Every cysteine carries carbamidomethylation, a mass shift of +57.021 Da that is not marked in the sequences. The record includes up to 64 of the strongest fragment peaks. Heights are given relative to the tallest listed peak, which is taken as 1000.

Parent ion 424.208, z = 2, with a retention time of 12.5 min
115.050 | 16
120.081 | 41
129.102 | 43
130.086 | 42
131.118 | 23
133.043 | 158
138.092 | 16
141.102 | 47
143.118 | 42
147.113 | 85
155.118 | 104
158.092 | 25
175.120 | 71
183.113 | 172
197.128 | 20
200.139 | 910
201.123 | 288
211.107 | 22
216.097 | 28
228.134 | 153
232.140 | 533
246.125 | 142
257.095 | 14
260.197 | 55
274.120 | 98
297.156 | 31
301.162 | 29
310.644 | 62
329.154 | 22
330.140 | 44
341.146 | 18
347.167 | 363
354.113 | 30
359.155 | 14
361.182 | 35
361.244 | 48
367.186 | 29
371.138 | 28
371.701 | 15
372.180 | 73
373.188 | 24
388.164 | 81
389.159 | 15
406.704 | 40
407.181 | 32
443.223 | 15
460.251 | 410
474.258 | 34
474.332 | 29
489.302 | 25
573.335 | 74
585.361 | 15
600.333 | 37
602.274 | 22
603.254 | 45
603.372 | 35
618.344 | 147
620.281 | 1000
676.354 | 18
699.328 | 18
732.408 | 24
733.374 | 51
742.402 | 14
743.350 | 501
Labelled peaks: 175.120 y(1) +R, 232.140 y(2) +G, 347.167 y(3) +N[Deamidated], 460.251 y(4) +L, 620.281 y(5) +C, 310.644 y(5)^2, 367.186 y(6)^2 +L, 228.134 b(2) +NL, 388.164 b(3) +C, 158.092 y(1)-NH3, 329.154 y(3)-H2O, 330.140 y(3)-NH3, 443.223 y(4)-NH3, 603.254 y(5)-NH3, 211.107 b(2)-NH3, 371.138 b(3)-NH3, 200.139 a(2), 246.125 internal-LC-CO, 274.120 internal-LC, 133.043 imm. C(cam)
Putative IDs:
1. NLCLN[Deamidated]GR | 0.98
Formula: C33H58N12O12S | Residues whose order the peaks leave open: none

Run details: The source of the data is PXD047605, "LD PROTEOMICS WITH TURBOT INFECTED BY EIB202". The sample derives from Scophthalmus maximus. Protein cleavage by trypsin. Acquisition: HCD on Q Exactive HF.